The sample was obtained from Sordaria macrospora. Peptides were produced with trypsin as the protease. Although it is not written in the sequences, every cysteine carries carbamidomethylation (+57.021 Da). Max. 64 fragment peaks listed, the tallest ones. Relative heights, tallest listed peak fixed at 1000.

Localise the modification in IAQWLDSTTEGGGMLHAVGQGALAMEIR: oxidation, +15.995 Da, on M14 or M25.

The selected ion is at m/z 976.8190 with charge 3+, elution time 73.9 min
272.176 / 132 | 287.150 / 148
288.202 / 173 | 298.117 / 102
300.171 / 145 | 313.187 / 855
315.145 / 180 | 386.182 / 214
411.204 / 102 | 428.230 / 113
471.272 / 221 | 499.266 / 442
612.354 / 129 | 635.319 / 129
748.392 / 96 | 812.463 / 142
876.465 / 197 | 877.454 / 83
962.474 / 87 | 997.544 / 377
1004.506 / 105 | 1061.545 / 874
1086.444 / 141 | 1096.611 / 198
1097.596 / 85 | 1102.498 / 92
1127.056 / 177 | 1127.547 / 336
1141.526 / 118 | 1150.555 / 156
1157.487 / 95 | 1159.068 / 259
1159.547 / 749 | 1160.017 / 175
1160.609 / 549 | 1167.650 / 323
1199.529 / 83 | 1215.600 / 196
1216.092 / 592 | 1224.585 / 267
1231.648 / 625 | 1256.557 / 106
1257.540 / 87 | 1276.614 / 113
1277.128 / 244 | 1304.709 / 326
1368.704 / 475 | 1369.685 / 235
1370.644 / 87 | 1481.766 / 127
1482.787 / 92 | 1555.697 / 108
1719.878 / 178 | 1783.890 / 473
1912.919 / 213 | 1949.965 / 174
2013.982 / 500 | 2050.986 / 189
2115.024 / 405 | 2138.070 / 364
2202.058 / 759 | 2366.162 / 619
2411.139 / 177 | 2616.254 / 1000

M25 is the modified position, so the peptide reads IAQWLDSTTEGGGMLHAVGQGALAM(+15.99)EIR. Agreement with y10 at 1061.545, y11 at 1160.609 and y12 at 1231.648 is found for M25 but not for M14.

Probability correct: 0.99
Annotated peaks:
mz,ion
272.176,internal WL-CO
287.150,internal QW-CO
288.202,y2
300.171,internal WL
313.187,b3
315.145,internal QW
386.182,internal AQW
428.230,internal QWL
471.272,a4
499.266,b4
612.354,b5
635.319,y5
748.392,y6
812.463,y8-CH4SO
876.465,y8
997.544,y10-CH4SO
1004.506,y9
1061.545,y10
1096.611,y11-CH4SO
1127.547,b10-H2O
1160.609,y11
1167.650,y12-CH4SO
1215.600,y24(2+)
1231.648,y12
1304.709,y13-CH4SO
1368.704,y13
1783.890,y18
1912.919,y19
2013.982,y20
2115.024,y21
2138.070,y22-CH4SO
2202.058,y22
2366.162,y24-CH4SO
2616.254,y25